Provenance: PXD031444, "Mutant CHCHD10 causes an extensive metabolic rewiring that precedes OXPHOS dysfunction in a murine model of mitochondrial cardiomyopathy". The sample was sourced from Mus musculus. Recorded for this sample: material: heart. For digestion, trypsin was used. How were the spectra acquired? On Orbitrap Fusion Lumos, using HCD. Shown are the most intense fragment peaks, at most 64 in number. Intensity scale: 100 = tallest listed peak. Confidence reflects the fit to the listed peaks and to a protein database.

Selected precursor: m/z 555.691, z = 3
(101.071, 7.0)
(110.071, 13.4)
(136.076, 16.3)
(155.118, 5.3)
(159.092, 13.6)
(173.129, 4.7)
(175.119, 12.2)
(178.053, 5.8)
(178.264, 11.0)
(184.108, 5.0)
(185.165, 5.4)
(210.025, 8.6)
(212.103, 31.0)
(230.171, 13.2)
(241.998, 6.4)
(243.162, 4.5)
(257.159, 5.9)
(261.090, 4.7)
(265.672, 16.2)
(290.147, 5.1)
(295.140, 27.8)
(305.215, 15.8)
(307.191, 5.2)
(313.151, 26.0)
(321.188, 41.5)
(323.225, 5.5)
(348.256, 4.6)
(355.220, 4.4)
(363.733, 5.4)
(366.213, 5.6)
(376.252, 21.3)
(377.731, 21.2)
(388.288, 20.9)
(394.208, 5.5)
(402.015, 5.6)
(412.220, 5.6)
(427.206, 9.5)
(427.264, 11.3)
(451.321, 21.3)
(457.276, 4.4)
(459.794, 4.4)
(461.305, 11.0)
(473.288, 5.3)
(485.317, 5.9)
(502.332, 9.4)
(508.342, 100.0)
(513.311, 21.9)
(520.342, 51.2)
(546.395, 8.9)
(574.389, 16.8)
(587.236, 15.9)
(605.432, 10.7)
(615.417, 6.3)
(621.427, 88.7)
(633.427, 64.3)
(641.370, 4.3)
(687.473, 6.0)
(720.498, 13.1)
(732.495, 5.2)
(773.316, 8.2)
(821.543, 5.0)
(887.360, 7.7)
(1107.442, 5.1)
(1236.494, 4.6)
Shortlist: {"SK[TMTpro]LPNTVLGK[TMTpro]": "99%"}
Modifications: a TMTpro tag on K2 and a TMTpro tag on K10
Calculated mass: 1664.0482 Da
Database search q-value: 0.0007
From protein: EH domain-containing protein 1 (Ehd1, Q9WVK4)
Observed mass: 1664.051 Da
Fragment assignments:
(101.071, 7.0) ?
(110.071, 13.4) ?
(136.076, 16.3) ?
(155.118, 5.3) ?
(159.092, 13.6) ?
(173.129, 4.7) ?
(175.119, 12.2) ?
(178.053, 5.8) ?
(178.264, 11.0) ?
(184.108, 5.0) ?
(185.165, 5.4) ?
(210.025, 8.6) ?
(212.103, 31.0) ?
(230.171, 13.2) ?
(241.998, 6.4) ?
(243.162, 4.5) ?
(257.159, 5.9) ?
(261.090, 4.7) ?
(265.672, 16.2) ?
(290.147, 5.1) ?
(295.140, 27.8) internal-PNT-H2O
(305.215, 15.8) whole tag
(307.191, 5.2) ?
(313.151, 26.0) internal-PNT
(321.188, 41.5) ?
(323.225, 5.5) ?
(348.256, 4.6) ?
(355.220, 4.4) ?
(363.733, 5.4) ?
(366.213, 5.6) ?
(376.252, 21.3) ?
(377.731, 21.2) ?
(388.288, 20.9) ?
(394.208, 5.5) ?
(402.015, 5.6) ?
(412.220, 5.6) internal-PNTV
(427.206, 9.5) ?
(427.264, 11.3) ?
(451.321, 21.3) y1+
(457.276, 4.4) ?
(459.794, 4.4) ?
(461.305, 11.0) ?
(473.288, 5.3) b6++
(485.317, 5.9) ?
(502.332, 9.4) b2-H2O+
(508.342, 100.0) y2+
(513.311, 21.9) ?
(520.342, 51.2) b2+
(546.395, 8.9) ?
(574.389, 16.8) ?
(587.236, 15.9) ?
(605.432, 10.7) a3+
(615.417, 6.3) b3-H2O+
(621.427, 88.7) y3+
(633.427, 64.3) b3+
(641.370, 4.3) ?
(687.473, 6.0) ?
(720.498, 13.1) y4+
(732.495, 5.2) ?
(773.316, 8.2) ?
(821.543, 5.0) y5+
(887.360, 7.7) ?
(1107.442, 5.1) ?
(1236.494, 4.6) ?